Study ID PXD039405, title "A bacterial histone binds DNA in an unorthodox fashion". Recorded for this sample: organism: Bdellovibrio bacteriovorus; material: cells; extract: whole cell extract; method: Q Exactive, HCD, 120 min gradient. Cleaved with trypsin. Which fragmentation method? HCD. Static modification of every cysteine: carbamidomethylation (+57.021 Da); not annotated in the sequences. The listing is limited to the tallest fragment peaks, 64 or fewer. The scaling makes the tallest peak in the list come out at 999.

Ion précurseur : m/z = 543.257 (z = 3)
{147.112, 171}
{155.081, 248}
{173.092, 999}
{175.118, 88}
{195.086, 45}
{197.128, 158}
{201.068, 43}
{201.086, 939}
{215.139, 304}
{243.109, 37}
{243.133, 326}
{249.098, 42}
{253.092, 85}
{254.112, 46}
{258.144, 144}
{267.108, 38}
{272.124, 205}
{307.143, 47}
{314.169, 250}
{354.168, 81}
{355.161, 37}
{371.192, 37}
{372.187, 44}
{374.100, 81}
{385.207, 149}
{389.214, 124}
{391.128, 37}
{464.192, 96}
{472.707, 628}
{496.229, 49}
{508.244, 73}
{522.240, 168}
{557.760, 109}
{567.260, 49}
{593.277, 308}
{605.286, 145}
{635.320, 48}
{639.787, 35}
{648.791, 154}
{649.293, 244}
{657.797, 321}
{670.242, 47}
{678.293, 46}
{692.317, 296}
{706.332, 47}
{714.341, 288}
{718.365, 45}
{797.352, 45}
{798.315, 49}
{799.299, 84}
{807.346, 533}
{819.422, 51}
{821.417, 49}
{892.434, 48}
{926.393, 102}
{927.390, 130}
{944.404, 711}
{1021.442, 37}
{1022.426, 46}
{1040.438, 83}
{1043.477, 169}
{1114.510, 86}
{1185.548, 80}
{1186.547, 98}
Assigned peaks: y1 +K at 147.112, y3 +NQ at 389.214, y5 +SE at 605.286, y6 +S at 692.317, y7 +D at 807.346, y8 +H at 944.404, y8++ at 472.707, y9 +V at 1043.477, y9++ at 522.240, y10 +A at 1114.510, y10++ at 557.760, y11 +A at 1185.548, y11++ at 593.277, y12++ +E at 657.797, y13++ +I at 714.341, b2 +AE at 201.086, b3 +I at 314.169, b8 at 821.417, y2-NH3 at 258.144, y3-NH3 at 372.187, y8-H2O at 926.393, y8-NH3++ at 464.192, y12-H2O++ at 648.791, a2 at 173.092, int. EI-CO at 215.139, int. NQ at 243.109, int. EI at 243.133, int. HD at 253.092, int. EAA-H2O at 254.112, int. EAA at 272.124, int. EAAV at 371.192, int. IEAA at 385.207, y12-H2O++ iso1 at 649.293, y11 iso1 at 1186.547
Top candidate: AEIEAAVHDSSENQK
Certainty: 99%
Mods: none
Elemental formula: C66H106N20O28
Matched intensity: 81%
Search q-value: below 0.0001
Protein: UDP-N-acetylglucosamine--N-acetylmuramyl-(pentapeptide) pyrophosphoryl-undecaprenol N-acetylglucosamine transferase (murG, Q6MIG1)
Protein positions: 170-184
Species: Bdellovibrio bacteriovorus